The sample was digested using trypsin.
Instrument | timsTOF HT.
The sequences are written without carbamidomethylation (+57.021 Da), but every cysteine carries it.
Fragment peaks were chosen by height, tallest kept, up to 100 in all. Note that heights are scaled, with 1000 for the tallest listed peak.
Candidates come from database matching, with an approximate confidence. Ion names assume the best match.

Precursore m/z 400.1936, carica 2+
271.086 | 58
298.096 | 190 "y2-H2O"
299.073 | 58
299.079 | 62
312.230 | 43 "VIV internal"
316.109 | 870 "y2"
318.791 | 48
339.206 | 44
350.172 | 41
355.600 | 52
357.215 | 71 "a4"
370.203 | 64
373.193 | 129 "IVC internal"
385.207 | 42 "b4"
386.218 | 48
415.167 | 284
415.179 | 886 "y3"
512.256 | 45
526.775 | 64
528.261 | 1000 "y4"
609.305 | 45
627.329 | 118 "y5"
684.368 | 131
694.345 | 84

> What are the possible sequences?
DGVIVCH, probability 0.98

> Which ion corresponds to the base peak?
For m/z 528.261, the assignment is y4: the last 4 residues (IVCH), charge 1+.

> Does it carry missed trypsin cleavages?
None.